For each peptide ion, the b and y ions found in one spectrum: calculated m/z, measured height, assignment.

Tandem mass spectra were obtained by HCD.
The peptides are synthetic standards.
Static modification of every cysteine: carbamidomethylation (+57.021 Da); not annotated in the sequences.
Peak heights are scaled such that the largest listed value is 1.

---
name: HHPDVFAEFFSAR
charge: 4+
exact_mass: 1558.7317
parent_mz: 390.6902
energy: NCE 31
masses: [167.098, 175.119, 240.632, 244.106, 246.156, 275.125, 293.640, 333.188, 367.174, 402.693, 467.214, 480.257, 487.205, 586.273, 627.325, 733.342, 804.379, 933.421]
heights: [0.02, 0.41, 0.03, 0.06, 0.13, 0.55, 0.10, 1.00, 0.15, 0.08, 0.02, 0.64, 0.13, 0.53, 0.13, 0.35, 0.19, 0.14]
ion: ["y3++", "y1", "y4++", "b4++", "y2", "b2", "b5++", "y3", "b6++", "b7++", "b8++", "y4", "b4", "b5", "y5", "b6", "b7", "b8"]

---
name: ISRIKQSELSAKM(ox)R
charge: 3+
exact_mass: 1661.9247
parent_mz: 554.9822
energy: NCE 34
masses: [175.119, 201.123, 304.663, 322.154, 357.224, 361.205, 363.735, 407.251, 425.726, 450.249, 469.242, 470.309, 471.772, 521.286, 528.314, 533.271, 598.404, 608.318, 721.403, 726.462, 775.428, 850.445, 937.477, 942.537]
heights: [0.59, 0.11, 0.19, 0.16, 0.25, 0.17, 0.37, 0.08, 0.10, 0.21, 0.11, 0.15, 0.45, 0.39, 0.61, 0.28, 0.53, 1.00, 0.54, 0.12, 0.19, 0.15, 0.13, 0.35]
ion: ["y1", "b2", "y5++", "y2", "b3", "y6++", "b6++", "b7++", "y7++", "y3", "y8++", "b4", "b8++", "y4", "b9++", "y9++", "b5", "y5", "y6", "b6", "y13++", "y7", "y8", "b8"]

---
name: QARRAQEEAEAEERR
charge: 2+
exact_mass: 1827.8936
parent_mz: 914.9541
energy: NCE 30
masses: [175.119, 331.220, 356.204, 460.263, 512.305, 660.342, 737.356, 749.848, 815.406, 827.898, 840.443, 860.422, 969.486, 989.465, 1169.566, 1369.646, 1498.688, 1654.789]
heights: [1.00, 0.20, 0.04, 0.12, 0.05, 0.10, 0.03, 0.03, 0.03, 0.86, 0.09, 0.07, 0.06, 0.07, 0.07, 0.10, 0.06, 0.23]
ion: ["y1", "y2", "b3", "y3", "b4", "y5", "y12++", "b13++", "y13++", "b14++", "b7", "y7", "b8", "y8", "b10", "b12", "b13", "b14"]

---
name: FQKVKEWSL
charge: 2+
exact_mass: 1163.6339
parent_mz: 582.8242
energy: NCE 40
masses: [132.102, 219.134, 276.134, 404.229, 405.213, 503.298, 517.277, 534.256, 662.351, 760.435, 761.419, 889.514, 946.515]
heights: [0.77, 0.92, 1.00, 0.19, 0.17, 0.57, 0.04, 0.05, 0.64, 0.10, 0.32, 0.65, 0.04]
ion: ["y1", "y2", "b2", "b3", "y3", "b4", "b8++", "y4", "y5", "b6", "y6", "y7", "b7"]

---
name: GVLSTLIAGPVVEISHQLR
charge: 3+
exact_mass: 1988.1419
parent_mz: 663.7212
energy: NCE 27
masses: [157.097, 175.119, 270.181, 288.203, 357.213, 416.262, 458.261, 491.277, 571.345, 589.338, 617.849, 640.353, 653.367, 709.909, 753.437, 766.451, 816.975, 851.480, 860.491, 882.479, 917.033, 981.548, 1080.616, 1177.669, 1234.690, 1305.727]
heights: [0.16, 0.05, 0.18, 0.04, 0.07, 0.04, 0.04, 0.04, 0.08, 0.21, 1.00, 0.14, 0.83, 0.87, 0.09, 0.38, 0.25, 0.03, 0.40, 0.13, 0.16, 0.11, 0.03, 0.10, 0.13, 0.11]
ion: ["b2", "y1", "b3", "y2", "b4", "y3", "b5", "y8++", "b6", "y10++", "y11++", "y5", "y12++", "y13++", "y6", "y14++", "y15++", "b17++", "y16++", "y7", "y17++", "y8", "y9", "y10", "y11", "y12"]

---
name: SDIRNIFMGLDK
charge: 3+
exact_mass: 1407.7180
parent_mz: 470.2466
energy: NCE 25
masses: [147.113, 203.066, 262.140, 282.147, 293.651, 316.150, 350.193, 355.681, 375.224, 412.223, 423.727, 432.245, 472.251, 489.247, 547.295, 563.286, 586.294, 603.837, 661.350, 699.378, 710.354, 823.438, 846.447, 1034.509]
heights: [0.09, 0.11, 0.13, 0.09, 0.04, 0.01, 0.13, 0.06, 0.05, 0.01, 0.05, 0.67, 0.02, 0.01, 0.13, 1.00, 0.33, 0.54, 0.12, 0.65, 0.43, 0.01, 0.26, 0.01]
ion: ["y1", "b2", "y2", "y5++", "b5++", "b3", "b6++", "y6++", "y3", "y7++", "b7++", "y4", "b4", "b8++", "y9++", "y5", "b5", "y10++", "y11++", "b6", "y6", "y7", "b7", "b9"]

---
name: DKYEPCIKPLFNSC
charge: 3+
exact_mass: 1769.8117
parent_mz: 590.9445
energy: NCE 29
masses: [179.048, 244.129, 266.081, 317.148, 380.123, 397.163, 407.193, 453.705, 517.752, 527.192, 536.235, 566.279, 618.299, 622.821, 633.288, 696.355, 737.329, 753.376, 793.319, 796.893, 865.424, 906.403, 1034.498]
heights: [1.00, 0.13, 0.56, 0.01, 0.04, 0.02, 0.09, 0.01, 0.01, 0.01, 0.34, 0.02, 0.02, 0.11, 0.04, 0.08, 0.03, 0.11, 0.07, 0.09, 0.02, 0.14, 0.02]
ion: ["y1", "b2", "y2", "b5++", "y3", "b6++", "b3", "b7++", "b8++", "y4", "b4", "b9++", "y10++", "b10++", "b5", "b11++", "y6", "b12++", "b6", "b13++", "y7", "b7", "b8"]

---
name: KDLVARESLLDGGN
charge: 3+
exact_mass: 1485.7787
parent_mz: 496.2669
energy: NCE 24
masses: [133.061, 190.082, 244.129, 247.104, 342.214, 357.213, 362.131, 406.735, 450.251, 475.215, 506.793, 563.335, 620.848, 622.336, 649.359, 677.870, 679.849, 1012.579]
heights: [0.73, 0.10, 0.01, 0.06, 0.01, 0.01, 0.06, 0.01, 0.02, 0.01, 0.23, 0.41, 0.44, 0.01, 0.26, 1.00, 0.01, 0.01]
ion: ["y1", "y2", "b2", "y3", "b6++", "b3", "y4", "b7++", "b8++", "y5", "b9++", "b10++", "b11++", "y12++", "b12++", "b13++", "y13++", "b9"]

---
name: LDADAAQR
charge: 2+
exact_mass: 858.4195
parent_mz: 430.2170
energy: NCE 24
masses: [175.119, 229.118, 300.155, 303.178, 316.162, 374.215, 415.182, 445.252, 486.219, 557.257, 560.279, 631.316, 746.343]
heights: [0.04, 0.58, 0.07, 0.05, 0.02, 0.16, 0.05, 0.36, 0.01, 0.01, 0.36, 1.00, 0.67]
ion: ["y1", "b2", "b3", "y2", "y6++", "y3", "b4", "y4", "b5", "b6", "y5", "y6", "y7"]

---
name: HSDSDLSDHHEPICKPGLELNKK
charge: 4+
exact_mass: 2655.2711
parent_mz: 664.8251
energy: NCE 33
masses: [147.113, 225.098, 275.208, 340.125, 389.251, 427.157, 449.771, 453.185, 502.335, 513.819, 542.184, 554.971, 593.834, 600.658, 630.747, 631.377, 638.280, 655.268, 679.274, 698.903, 735.816, 763.424, 801.483, 811.401, 815.831, 831.953, 857.327, 898.536, 994.386, 1026.631, 1260.488]
heights: [0.31, 1.00, 0.09, 0.04, 0.09, 0.05, 0.64, 0.11, 0.10, 0.05, 0.08, 0.09, 0.06, 0.16, 0.35, 0.09, 0.13, 0.07, 0.11, 0.36, 0.20, 0.06, 0.16, 0.13, 0.10, 0.07, 0.21, 0.79, 0.12, 0.07, 0.06]
ion: ["y1", "b2", "y2", "b3", "y3", "b4", "y8++", "b12+++", "y4", "y9++", "b5", "y14+++", "y10++", "y15+++", "b11++", "y5", "b17+++", "b6", "b12++", "y12++", "b13++", "y13++", "y7", "y21+++", "b14++", "y14++", "b8", "y8", "b9", "y9", "b11"]

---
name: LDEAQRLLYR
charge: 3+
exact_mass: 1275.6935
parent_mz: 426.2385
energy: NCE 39
masses: [175.119, 229.118, 338.182, 360.729, 424.759, 451.266, 460.277, 524.799, 551.798, 564.350, 582.312, 713.358, 826.442]
heights: [0.84, 0.16, 0.24, 0.06, 0.06, 0.23, 0.49, 0.97, 0.05, 0.30, 1.00, 0.06, 0.08]
ion: ["y1", "b2", "y2", "y5++", "y6++", "y3", "y7++", "y8++", "b9++", "y4", "y9++", "b6", "b7"]

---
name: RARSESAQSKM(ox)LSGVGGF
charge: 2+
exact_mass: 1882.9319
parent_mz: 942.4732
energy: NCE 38
masses: [166.086, 223.108, 228.146, 280.129, 379.198, 384.247, 487.244, 523.251, 551.292, 600.321, 624.809, 753.378, 758.390, 886.449, 973.481]
heights: [0.28, 0.15, 0.11, 0.27, 0.07, 0.09, 0.08, 0.21, 1.00, 0.14, 0.11, 0.19, 0.13, 0.21, 0.47]
ion: ["y1", "y2", "b2", "y3", "y4", "b3", "b9++", "y6", "b10++", "b5", "b11++", "b14++", "b7", "b8", "b9"]

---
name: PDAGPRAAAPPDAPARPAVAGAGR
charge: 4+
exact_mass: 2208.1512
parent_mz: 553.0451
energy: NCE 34
masses: [175.119, 213.087, 284.124, 333.172, 341.146, 341.533, 360.199, 368.690, 404.209, 431.236, 435.906, 468.257, 511.796, 547.315, 594.294, 594.299, 604.828, 623.678, 642.685, 653.355, 666.364, 698.394, 701.881, 704.707, 736.374, 737.400, 807.411]
heights: [0.15, 0.18, 0.08, 0.03, 0.02, 0.02, 0.04, 0.08, 0.12, 0.02, 0.10, 0.65, 0.26, 1.00, 0.04, 0.04, 0.24, 0.03, 0.10, 0.92, 0.42, 0.11, 0.17, 0.56, 0.10, 0.05, 0.57]
ion: ["y1", "b2", "b3", "b7++", "b4", "y11+++", "y4", "b8++", "b9++", "y5", "y14+++", "y15+++", "y11++", "y12++", "b13++", "b6", "y13++", "y20+++", "y21+++", "y14++", "y22+++", "y8", "y15++", "y23+++", "b8", "y16++", "b9"]

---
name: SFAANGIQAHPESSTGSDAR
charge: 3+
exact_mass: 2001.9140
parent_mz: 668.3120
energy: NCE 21
masses: [175.119, 235.108, 246.156, 306.145, 377.182, 491.225, 499.246, 503.725, 505.237, 548.246, 572.255, 606.284, 607.773, 612.294, 661.330, 671.803, 693.316, 728.345, 756.856, 780.348, 789.389, 813.877, 849.396, 860.426, 879.390, 884.914, 997.485, 1006.444, 1143.503, 1214.540, 1342.598]
heights: [0.01, 0.46, 0.09, 0.36, 0.14, 0.05, 0.01, 0.04, 0.01, 0.02, 0.05, 0.01, 0.07, 0.01, 0.02, 0.24, 0.01, 0.15, 0.50, 0.01, 0.01, 0.67, 0.58, 0.01, 0.02, 1.00, 0.01, 0.06, 0.01, 0.01, 0.01]
ion: ["y1", "b2", "y2", "b3", "b4", "b5", "b10++", "y10++", "y5", "b6", "y11++", "y6", "y12++", "b12++", "b7", "y13++", "y7", "y14++", "y15++", "y8", "b8", "y16++", "y17++", "b9", "b18++", "y18++", "b10", "y10", "y11", "y12", "y13"]